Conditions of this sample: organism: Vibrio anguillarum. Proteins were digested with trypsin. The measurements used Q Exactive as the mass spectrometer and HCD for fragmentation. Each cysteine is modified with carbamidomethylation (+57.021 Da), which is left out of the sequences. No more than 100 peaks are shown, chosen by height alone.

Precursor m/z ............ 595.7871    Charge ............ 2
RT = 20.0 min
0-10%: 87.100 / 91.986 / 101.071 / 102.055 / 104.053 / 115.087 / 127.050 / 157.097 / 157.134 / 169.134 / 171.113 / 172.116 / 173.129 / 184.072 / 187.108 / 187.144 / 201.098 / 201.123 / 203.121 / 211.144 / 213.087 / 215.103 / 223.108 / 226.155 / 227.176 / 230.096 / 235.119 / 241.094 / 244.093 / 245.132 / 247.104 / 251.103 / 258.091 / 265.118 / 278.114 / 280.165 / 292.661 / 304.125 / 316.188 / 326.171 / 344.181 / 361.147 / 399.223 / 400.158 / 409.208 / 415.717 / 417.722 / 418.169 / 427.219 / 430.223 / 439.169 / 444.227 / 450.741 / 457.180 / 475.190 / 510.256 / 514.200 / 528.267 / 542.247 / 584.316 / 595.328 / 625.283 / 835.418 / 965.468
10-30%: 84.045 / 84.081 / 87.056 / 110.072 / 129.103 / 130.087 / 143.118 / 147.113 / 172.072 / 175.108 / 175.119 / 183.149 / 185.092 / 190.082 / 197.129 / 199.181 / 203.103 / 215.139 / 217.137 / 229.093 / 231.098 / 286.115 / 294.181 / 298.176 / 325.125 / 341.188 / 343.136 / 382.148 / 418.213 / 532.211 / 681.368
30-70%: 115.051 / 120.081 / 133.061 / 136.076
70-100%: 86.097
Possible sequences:
* TTITELGGGGGGGGG | 99%
Formula: C47H79N15O21 | Calculated monoisotopic mass: 1189.5575 Da | Matched intensity: 36% | Backbone bonds with an ion: 10 of 14
Assignments: [(133.06, "y2 +GG"), (190.08, "y3 +G"), (247.10, "y4 +G"), (304.13, "y5 +G"), (361.15, "y6 +G"), (418.17, "y7 +G"), (475.19, "y8 +G"), (532.21, "y9 +G"), (203.10, "b2 +TT"), (316.19, "b3 +I"), (115.05, "y2-H2O"), (172.07, "y3-H2O"), (229.09, "y4-H2O"), (185.09, "b2-H2O"), (298.18, "b3-H2O"), (399.22, "b4-H2O"), (528.27, "b5-H2O"), (175.11, "a2"), (326.17, "int. ITE-H2O"), (344.18, "int. ITE"), (84.05, "immonium E-H2O"), (86.10, "immonium L/I"), (102.06, "immonium E"), (87.10, "immonium L/I isotope"), (230.10, "y4-H2O isotope")]